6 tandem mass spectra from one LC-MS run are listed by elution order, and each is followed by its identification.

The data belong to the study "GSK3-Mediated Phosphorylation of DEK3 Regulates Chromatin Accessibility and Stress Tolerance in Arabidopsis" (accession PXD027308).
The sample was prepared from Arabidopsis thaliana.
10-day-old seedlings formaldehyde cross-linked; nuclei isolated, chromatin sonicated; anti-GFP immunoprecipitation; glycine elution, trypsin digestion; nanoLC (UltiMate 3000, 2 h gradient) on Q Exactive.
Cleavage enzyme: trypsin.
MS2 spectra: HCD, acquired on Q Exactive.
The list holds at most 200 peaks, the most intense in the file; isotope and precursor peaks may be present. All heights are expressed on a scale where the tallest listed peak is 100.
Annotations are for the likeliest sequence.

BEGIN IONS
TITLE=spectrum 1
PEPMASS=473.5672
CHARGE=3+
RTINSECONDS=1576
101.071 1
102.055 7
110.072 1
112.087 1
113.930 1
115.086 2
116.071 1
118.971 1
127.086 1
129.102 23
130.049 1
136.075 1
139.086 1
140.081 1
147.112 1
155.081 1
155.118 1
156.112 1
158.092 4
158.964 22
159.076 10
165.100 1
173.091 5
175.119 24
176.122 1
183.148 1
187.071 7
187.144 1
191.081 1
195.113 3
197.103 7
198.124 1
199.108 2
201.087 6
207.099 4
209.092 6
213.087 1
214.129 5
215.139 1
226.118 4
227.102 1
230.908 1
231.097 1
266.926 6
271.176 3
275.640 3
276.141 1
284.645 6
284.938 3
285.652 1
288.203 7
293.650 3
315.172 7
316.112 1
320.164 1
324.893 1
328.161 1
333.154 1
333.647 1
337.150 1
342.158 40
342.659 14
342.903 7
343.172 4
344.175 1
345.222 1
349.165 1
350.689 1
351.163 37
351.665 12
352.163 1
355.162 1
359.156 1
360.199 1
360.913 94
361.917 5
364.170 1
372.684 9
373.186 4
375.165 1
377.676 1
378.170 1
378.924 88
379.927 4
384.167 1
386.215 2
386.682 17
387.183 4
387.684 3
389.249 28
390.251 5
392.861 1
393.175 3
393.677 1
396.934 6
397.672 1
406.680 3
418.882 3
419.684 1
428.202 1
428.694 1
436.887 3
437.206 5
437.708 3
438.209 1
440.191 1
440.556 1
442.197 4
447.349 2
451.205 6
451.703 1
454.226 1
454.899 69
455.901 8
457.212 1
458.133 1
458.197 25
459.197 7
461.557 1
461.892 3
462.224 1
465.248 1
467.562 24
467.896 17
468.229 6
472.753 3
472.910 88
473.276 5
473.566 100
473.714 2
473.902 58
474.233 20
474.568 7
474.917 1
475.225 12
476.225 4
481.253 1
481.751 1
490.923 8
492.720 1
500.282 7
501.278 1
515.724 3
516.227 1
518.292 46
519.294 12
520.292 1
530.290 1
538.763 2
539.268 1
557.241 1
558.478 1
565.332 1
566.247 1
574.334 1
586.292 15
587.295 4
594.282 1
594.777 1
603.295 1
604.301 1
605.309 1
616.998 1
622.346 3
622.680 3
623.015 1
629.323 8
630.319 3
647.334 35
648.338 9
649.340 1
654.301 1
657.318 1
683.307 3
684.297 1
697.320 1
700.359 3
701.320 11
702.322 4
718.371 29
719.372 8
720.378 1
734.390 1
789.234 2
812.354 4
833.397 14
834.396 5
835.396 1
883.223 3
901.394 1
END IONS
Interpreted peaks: 175.119 (y1) | 288.203 (y2) | 389.249 (y3) | 518.292 (y4) | 647.334 (y5) | 718.371 (y6) | 833.397 (y7) | 481.253 (y8^2) | 538.763 (y9^2) | 214.129 (b2) | 343.172 (b3) | 458.197 (b4) | 586.292 (b5) | 293.650 (b5^2) | 701.320 (b6) | 351.163 (b6^2) | 386.682 (b7^2) | 901.394 (b8) | 451.205 (b8^2) | 515.724 (b9^2) | 566.247 (b10^2) | 158.092 (y1-17) | 271.176 (y2-17) | 500.282 (y4-18) | 629.323 (y5-18) | 700.359 (y6-18) | 594.282 (y10-18^2) | 197.103 (b2-17) | 440.191 (b4-18) | 284.645 (b5-18^2) | 683.307 (b6-18) | 684.297 (b6-17) | 342.158 (b6-18^2) | 377.676 (b7-18^2) | 378.170 (b7-17^2) | 442.197 (b8-18^2) | 557.241 (b10-18^2) | 467.562 (parent-18^3) | 473.566 (parent^3) | 159.076 (int(DA-28)) | 173.091 (int(AE-28)) | 187.071 (int(DA)) | 187.144 (int(TL-28)) | 201.087 (int(AE)) | 213.087 (int(ET-18)) | 215.139 (int(TL)) | 231.097 (int(ET)) | 316.112 (int(DAE)) | 359.156 (int(DKD)) | 102.055 (imm(E)) | 112.087 (imm(R-17)) | 176.122 (y1+i) | 342.659 (b6-18^2+i) | 344.175 (b3+i) | 351.665 (b6^2+i) | 352.163 (b6^2+2i) | 387.183 (b7^2+i) | 387.684 (b7^2+2i) | 390.251 (y3+i) | 451.703 (b8^2+i) | 459.197 (b4+i) | 467.896 (parent-18^3+i) | 468.229 (parent-18^3+2i) | 473.902 (parent^3+i) | 474.233 (parent^3+2i) | 474.568 (parent^3+3i) | 481.751 (y8^2+i) | 516.227 (b9^2+i) | 519.294 (y4+i) | 539.268 (y9^2+i) | 587.295 (b5+i) | 648.338 (y5+i) | 649.340 (y5+2i) | 702.322 (b6+i) | 719.372 (y6+i) | 720.378 (y6+2i) | 834.396 (y7+i) | 835.396 (y7+2i)
Sequence: GREDKDAEETLR (prob. 99%)
Mass error: +0.0 ppm
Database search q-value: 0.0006

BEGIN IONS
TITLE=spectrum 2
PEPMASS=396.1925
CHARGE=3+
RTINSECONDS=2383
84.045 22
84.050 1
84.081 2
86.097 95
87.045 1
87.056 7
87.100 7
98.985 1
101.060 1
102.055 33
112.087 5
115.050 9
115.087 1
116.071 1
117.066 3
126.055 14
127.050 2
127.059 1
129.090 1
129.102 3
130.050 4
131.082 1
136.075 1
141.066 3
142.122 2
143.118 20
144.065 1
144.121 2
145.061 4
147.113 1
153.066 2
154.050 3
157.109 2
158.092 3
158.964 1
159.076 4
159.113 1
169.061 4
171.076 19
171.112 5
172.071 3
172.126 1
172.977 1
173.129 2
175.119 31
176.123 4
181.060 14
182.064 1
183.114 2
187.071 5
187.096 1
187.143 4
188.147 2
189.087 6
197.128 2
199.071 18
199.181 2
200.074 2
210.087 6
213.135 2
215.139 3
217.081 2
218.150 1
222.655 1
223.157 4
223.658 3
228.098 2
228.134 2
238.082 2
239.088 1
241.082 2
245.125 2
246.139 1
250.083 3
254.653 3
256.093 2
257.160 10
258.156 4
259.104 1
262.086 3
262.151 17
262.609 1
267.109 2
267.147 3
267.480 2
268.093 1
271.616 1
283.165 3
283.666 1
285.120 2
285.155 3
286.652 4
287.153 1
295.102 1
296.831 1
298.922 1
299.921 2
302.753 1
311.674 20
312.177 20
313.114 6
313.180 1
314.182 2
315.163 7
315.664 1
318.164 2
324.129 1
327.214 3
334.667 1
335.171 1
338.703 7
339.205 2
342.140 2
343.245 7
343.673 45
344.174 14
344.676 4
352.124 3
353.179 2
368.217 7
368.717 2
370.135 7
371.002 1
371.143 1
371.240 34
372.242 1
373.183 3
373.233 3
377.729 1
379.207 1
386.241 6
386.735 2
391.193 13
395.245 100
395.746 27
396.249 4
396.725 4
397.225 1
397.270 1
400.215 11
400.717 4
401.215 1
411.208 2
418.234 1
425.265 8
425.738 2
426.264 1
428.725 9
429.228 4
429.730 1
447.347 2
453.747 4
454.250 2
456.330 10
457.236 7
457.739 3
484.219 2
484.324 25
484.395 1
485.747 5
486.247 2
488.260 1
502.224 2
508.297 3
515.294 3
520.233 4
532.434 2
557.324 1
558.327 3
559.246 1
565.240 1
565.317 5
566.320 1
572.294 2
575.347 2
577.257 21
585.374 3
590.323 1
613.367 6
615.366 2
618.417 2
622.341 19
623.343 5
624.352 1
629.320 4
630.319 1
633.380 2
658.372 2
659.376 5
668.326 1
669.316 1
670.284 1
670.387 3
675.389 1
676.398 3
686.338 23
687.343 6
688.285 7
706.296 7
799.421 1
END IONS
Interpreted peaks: 175.119 (y1) | 312.177 (y2) | 425.265 (y3) | 213.135 (y3^2) | 572.294 (y4) | 286.652 (y4^2) | 629.320 (y5) | 315.163 (y5^2) | 686.338 (y6) | 343.673 (y6^2) | 799.421 (y7) | 400.215 (y7^2) | 428.725 (y8^2) | 457.236 (y9^2) | 485.747 (y10^2) | 353.179 (y11^3) | 217.081 (b2) | 157.109 (y1-18) | 158.092 (y1-17) | 508.297 (y4-64) | 254.653 (y4-64^2) | 565.317 (y5-64) | 283.165 (y5-64^2) | 622.341 (y6-64) | 669.316 (y6-17) | 311.674 (y6-64^2) | 368.217 (y7-64^2) | 396.725 (y8-64^2) | 453.747 (y10-64^2) | 199.071 (b2-18) | 256.093 (b3-18) | 313.114 (b4-18) | 370.135 (b5-18) | 102.055 (a1) | 189.087 (a2) | 87.056 (int(GG-28)) | 115.050 (int(GG)) | 117.066 (int(SG-28)) | 127.050 (int(SG-18)) | 143.118 (int(GL-28)) | 145.061 (int(SG)) | 171.112 (int(GL)) | 172.071 (int(GGG)) | 228.134 (int(GGL)) | 259.104 (int(SGGG)) | 262.086 (int(GGM[Oxidation])) | 285.155 (int(GGGL)) | 84.045 (imm(E-18)) | 86.097 (imm(L/I)) | 112.087 (imm(R-17)) | 87.100 (imm(L/I)+i) | 144.121 (int(GL-28)+i) | 176.123 (y1+i) | 200.074 (b2-18+i) | 283.666 (y5-64^2+i) | 287.153 (y4^2+i) | 313.180 (y2+i) | 315.664 (y5^2+i) | 344.174 (y6^2+i) | 344.676 (y6^2+2i) | 368.717 (y7-64^2+i) | 397.225 (y8-64^2+i) | 400.717 (y7^2+i) | 401.215 (y7^2+2i) | 426.264 (y3+i) | 429.228 (y8^2+i) | 429.730 (y8^2+2i) | 454.250 (y10-64^2+i) | 457.739 (y9^2+i) | 486.247 (y10^2+i) | 566.320 (y5-64+i) | 623.343 (y6-64+i) | 630.319 (y5+i) | 687.343 (y6+i)
Sequence: ESGGGLGGM[Oxidation]LHR (prob. 99%)
Mass error: -0.3 ppm
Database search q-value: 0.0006

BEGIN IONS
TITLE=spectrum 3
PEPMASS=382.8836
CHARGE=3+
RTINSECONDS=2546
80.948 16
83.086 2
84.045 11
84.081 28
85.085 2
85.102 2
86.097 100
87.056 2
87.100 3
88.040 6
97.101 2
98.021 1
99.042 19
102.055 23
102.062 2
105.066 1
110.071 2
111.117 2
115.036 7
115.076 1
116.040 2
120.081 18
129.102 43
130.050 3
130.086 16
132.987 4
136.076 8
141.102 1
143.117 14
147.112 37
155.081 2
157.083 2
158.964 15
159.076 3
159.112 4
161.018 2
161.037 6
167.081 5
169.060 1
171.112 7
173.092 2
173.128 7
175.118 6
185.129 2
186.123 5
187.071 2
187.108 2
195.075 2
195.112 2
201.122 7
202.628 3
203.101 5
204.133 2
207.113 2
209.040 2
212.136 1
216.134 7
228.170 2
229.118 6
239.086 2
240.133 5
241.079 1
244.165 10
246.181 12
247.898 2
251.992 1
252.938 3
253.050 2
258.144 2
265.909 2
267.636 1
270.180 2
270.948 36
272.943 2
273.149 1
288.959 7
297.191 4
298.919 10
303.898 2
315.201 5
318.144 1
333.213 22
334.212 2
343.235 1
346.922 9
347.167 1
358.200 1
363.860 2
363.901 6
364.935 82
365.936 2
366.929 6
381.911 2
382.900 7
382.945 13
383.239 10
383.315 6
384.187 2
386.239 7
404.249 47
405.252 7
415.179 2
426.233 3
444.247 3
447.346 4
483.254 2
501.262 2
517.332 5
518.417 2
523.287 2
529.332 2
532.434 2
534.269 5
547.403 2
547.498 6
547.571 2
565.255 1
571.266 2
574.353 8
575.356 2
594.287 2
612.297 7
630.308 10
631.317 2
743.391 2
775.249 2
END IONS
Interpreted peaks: 147.112 (y1) | 246.181 (y2) | 333.213 (y3) | 404.249 (y4) | 202.628 (y4^2) | 517.332 (y5) | 574.353 (y6) | 216.134 (b2) | 315.201 (b3) | 444.247 (b4) | 630.308 (b6) | 743.391 (b7) | 129.102 (y1-18) | 130.086 (y1-17) | 228.170 (y2-18) | 386.239 (y4-18) | 297.191 (b3-18) | 426.233 (b4-18) | 612.297 (b6-18) | 240.133 (int(ASV-18)) | 258.144 (int(ASV)) | 415.179 (int(VEEG)) | 84.045 (imm(E-18)) | 84.081 (imm(K-17)) | 86.097 (imm(L/I)) | 102.055 (imm(E)) | 85.085 (imm(K-17)+i) | 87.100 (imm(L/I)+i) | 405.252 (y4+i) | 575.356 (y6+i) | 631.317 (b6+i)
Sequence: SKVEEGLASVK (prob. 99%)
Mass error: -0.2 ppm
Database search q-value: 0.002

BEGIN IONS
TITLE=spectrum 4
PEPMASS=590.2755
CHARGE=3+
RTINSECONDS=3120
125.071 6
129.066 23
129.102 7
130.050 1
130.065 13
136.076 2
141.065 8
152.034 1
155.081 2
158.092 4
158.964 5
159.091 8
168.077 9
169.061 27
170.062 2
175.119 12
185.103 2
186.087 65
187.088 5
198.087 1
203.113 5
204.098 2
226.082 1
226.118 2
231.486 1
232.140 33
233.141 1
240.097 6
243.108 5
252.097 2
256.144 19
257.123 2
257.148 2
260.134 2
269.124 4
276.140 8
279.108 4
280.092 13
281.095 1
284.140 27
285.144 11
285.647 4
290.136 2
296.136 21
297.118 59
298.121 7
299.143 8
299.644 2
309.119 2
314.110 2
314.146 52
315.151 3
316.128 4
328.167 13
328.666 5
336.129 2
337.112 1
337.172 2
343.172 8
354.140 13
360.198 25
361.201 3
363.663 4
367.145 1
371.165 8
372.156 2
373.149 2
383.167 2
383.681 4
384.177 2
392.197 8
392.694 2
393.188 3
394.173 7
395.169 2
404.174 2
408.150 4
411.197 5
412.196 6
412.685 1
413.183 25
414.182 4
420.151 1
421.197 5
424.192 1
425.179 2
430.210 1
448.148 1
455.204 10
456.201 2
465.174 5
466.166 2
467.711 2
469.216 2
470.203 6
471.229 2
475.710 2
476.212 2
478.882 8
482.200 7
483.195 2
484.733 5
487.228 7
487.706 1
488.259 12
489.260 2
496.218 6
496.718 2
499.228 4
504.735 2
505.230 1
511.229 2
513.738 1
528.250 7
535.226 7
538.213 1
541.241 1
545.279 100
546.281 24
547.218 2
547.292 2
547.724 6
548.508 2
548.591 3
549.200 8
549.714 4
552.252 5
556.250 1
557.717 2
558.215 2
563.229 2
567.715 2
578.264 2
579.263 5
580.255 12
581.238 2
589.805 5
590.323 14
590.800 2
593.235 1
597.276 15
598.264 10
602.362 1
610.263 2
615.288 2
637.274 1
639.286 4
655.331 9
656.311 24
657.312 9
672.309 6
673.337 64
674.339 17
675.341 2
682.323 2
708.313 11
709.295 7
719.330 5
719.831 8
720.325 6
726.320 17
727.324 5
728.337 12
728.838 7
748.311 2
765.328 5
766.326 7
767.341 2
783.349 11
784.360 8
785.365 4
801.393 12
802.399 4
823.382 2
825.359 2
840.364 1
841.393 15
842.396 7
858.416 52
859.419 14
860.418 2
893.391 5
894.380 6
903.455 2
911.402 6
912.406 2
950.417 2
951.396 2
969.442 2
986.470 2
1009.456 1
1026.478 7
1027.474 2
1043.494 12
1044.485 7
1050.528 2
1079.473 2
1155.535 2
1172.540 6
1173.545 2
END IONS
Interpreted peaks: 175.119 (y1) | 232.140 (y2) | 360.198 (y3) | 488.259 (y4) | 545.279 (y5) | 673.337 (y6) | 337.172 (y6^2) | 801.393 (y7) | 858.416 (y8) | 986.470 (y9) | 1043.494 (y10) | 1172.540 (y11) | 728.337 (y13^2) | 186.087 (b2) | 314.146 (b3) | 411.197 (b4) | 597.276 (b5) | 726.320 (b6) | 911.402 (b8) | 343.172 (y3-17) | 471.229 (y4-17) | 528.250 (y5-17) | 656.311 (y6-17) | 841.393 (y8-17) | 421.197 (y8-17^2) | 969.442 (y9-17) | 1026.478 (y10-17) | 513.738 (y10-17^2) | 578.264 (y11-17^2) | 719.330 (y13-18^2) | 719.831 (y13-17^2) | 168.077 (b2-18) | 169.061 (b2-17) | 296.136 (b3-18) | 297.118 (b3-17) | 393.188 (b4-18) | 394.173 (b4-17) | 579.263 (b5-18) | 580.255 (b5-17) | 708.313 (b6-18) | 709.295 (b6-17) | 765.328 (b7-18) | 893.391 (b8-18) | 894.380 (b8-17) | 950.417 (b9-18) | 951.396 (b9-17) | 158.092 (a2) | 226.118 (int(QP)) | 243.108 (int(GQG)) | 256.144 (int(PW-28)) | 257.123 (int(QQ)) | 284.140 (int(PW)) | 298.121 (int(WE-18)) | 316.128 (int(WE)) | 371.165 (int(GQGQ)) | 373.149 (int(WEG)) | 395.169 (int(PWE-18)) | 412.196 (int(QPW)) | 413.183 (int(PWE)) | 469.216 (int(GQPW)) | 470.203 (int(PWEG)) | 541.241 (int(QPWE)) | 598.264 (int(PWEGQ)) | 159.091 (imm(W)) | 170.062 (b2-17+i) | 187.088 (b2+i) | 233.141 (y2+i) | 257.148 (int(PW-28)+i) | 285.144 (int(PW)+i) | 315.151 (b3+i) | 361.201 (y3+i) | 414.182 (int(PWE)+i) | 489.260 (y4+i) | 546.281 (y5+i) | 657.312 (y6-17+i) | 674.339 (y6+i) | 675.341 (y6+2i) | 727.324 (b6+i) | 728.838 (y13^2+i) | 802.399 (y7+i) | 842.396 (y8-17+i) | 859.419 (y8+i) | 860.418 (y8+2i) | 912.406 (b8+i) | 1027.474 (y10-17+i) | 1173.545 (y11+i)
Sequence: QGQPWEGQGQQGQQGR (prob. 99%)
Mass error: +0.5 ppm
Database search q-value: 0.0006

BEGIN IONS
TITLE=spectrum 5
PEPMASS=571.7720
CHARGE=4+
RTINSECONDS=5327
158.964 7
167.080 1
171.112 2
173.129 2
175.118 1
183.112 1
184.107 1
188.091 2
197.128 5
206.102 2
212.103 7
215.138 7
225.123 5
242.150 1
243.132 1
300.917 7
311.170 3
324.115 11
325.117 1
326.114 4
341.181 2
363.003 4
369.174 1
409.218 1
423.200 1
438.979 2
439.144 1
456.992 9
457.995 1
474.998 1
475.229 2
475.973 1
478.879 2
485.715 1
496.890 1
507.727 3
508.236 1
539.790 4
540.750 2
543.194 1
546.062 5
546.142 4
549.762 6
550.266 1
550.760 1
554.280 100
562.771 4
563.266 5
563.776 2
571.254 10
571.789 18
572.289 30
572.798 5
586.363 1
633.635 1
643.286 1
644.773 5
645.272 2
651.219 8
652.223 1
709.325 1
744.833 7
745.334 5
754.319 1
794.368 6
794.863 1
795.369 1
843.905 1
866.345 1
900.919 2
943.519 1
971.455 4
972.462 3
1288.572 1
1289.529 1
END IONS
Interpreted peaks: 175.118 (y1) | 324.115 (y2) | 439.144 (y3) | 651.219 (y5) | 326.114 (y5^2) | 866.345 (y7) | 644.773 (y11^2) | 744.833 (y13^2) | 496.890 (y13^3) | 794.368 (y14^2) | 843.905 (y15^2) | 900.919 (y16^2) | 243.132 (b2) | 225.123 (b2-18) | 369.174 (b4-18) | 215.138 (a2) | 311.170 (int(PNV)) | 341.181 (int(KPD)) | 409.218 (int(TVHA)) | 423.200 (int(VHAD)) | 325.117 (y2+i) | 645.272 (y11^2+i) | 652.223 (y5+i) | 745.334 (y13^2+i) | 794.863 (y14^2+i) | 795.369 (y14^2+2i)
Sequence: ELGSPNVVTVHADVSKPDDC[+45.9877]R (prob. 90%)

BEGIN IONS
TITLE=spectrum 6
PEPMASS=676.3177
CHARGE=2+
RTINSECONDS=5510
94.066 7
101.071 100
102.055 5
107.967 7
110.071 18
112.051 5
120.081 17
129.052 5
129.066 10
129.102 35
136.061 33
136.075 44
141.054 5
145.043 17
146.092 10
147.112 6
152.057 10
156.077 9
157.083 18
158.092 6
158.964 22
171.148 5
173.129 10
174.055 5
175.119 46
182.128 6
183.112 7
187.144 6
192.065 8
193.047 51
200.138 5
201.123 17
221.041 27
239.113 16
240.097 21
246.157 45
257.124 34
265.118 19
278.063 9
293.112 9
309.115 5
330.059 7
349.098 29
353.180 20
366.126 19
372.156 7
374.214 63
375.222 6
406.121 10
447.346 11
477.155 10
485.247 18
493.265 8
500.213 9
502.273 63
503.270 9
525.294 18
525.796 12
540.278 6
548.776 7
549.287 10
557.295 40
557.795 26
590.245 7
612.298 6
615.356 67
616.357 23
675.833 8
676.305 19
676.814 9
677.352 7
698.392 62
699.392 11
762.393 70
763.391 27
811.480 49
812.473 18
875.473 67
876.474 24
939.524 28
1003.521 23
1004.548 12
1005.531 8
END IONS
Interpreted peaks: 175.119 (y1) | 246.157 (y2) | 374.214 (y3) | 502.273 (y4) | 615.356 (y5) | 762.393 (y6) | 875.473 (y7) | 1003.521 (y8) | 221.041 (b2) | 349.098 (b3) | 477.155 (b4) | 590.245 (b5) | 158.092 (y1-17) | 485.247 (y4-17) | 698.392 (y6-64) | 811.480 (y7-64) | 193.047 (a2) | 406.121 (int(C[+45.9877]QQ)) | 101.071 (imm(Q)) | 616.357 (y5+i) | 699.392 (y6-64+i) | 763.391 (y6+i) | 876.474 (y7+i)
Sequence: AC[+45.9877]QQLM[+15.9949]LQQAR (prob. 90%)